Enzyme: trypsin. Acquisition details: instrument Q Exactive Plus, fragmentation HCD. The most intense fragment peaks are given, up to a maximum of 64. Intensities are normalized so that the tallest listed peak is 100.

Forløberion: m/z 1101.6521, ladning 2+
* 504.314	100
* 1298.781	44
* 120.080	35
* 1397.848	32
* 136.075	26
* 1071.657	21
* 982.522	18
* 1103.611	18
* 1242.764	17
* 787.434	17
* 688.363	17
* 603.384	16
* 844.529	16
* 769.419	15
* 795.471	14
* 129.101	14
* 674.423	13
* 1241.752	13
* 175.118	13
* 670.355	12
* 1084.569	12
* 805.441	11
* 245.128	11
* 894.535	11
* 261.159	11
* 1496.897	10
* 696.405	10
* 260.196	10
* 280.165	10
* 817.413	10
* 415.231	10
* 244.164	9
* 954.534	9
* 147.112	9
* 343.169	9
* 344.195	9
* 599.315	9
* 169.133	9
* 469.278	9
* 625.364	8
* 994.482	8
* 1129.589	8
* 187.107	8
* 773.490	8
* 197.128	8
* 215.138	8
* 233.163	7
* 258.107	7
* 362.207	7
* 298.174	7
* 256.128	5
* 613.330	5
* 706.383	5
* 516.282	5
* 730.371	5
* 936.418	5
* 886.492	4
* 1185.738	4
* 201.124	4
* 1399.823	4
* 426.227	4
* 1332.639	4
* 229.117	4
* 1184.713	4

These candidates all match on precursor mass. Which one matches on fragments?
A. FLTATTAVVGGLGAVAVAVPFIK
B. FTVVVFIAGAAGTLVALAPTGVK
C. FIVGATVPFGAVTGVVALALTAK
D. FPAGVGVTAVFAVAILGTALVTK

A, that is, FLTATTAVVGGLGAVAVAVPFIK. Compare the matched b and y ions: 16 for A, 1 for B, 2 for C and 2 for D.

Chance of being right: 99%
Ion assignments: 120.080 [imm(F)] | 129.101 [y1-H2O] | 147.112 [y1] | 169.133 [int(VP-CO)] | 197.128 [int(VP)] | 215.138 [int(LT)] | 233.163 [a2] | 245.128 [int(PF)] | 260.196 [y2] | 261.159 [b2] | 344.195 [b3-H2O] | 362.207 [b3] | 415.231 [b4-H2O] | 504.314 [y4] | 516.282 [b5-H2O] | 603.384 [y5] | 674.423 [y6] | 688.363 [b7-H2O] | 706.383 [b7] | 773.490 [y7] | 787.434 [b8-H2O] | 805.441 [b8] | 844.529 [y8] | 886.492 [b9-H2O] | 1071.657 [y11] | 1241.752 [y13] | 1242.764 [y13 iso1] | 1298.781 [y14] | 1397.848 [y15] | 1496.897 [y16]